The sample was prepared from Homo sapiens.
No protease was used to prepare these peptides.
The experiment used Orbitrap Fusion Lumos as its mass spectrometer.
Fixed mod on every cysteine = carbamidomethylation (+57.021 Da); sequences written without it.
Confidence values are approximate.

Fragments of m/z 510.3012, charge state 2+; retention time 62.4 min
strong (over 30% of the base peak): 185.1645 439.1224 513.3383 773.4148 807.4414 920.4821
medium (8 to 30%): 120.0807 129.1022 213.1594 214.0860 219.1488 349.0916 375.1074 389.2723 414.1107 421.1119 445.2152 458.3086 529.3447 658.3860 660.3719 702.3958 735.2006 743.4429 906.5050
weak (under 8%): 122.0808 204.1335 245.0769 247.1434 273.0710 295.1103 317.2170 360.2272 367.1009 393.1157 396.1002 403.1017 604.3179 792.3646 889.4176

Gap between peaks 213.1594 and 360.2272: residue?
Measured gap 147.0678 versus residue mass 147.0684: a match to phenylalanine (F).

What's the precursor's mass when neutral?
Taking the proton mass 1.00728 off the m/z and then multiplying by 2 gives 1018.588 Da.

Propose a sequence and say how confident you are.
1. IVFM[Oxidation]PVIGK - confident, 99%

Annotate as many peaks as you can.
807.4414: y7 | 513.3383: y5 | 185.1645: a2 | 743.4429: y7-CH4SO | 120.0807: imm(F) | 906.5050: y8 | 213.1594: b2 | 660.3719: y6 | 129.1022: y1-H2O | 295.1103: internal FM[Oxidation] | 204.1335: y2 | 317.2170: y3 | 360.2272: b3 | 604.3179: b5
Probably mixed in: VFDEAIRAV/2 at m/z 510.28, with 247.1434: b2 | 458.3086: y4 | 529.3447: y5 | 658.3860: y6 | 773.4148: y7 | 920.4821: y8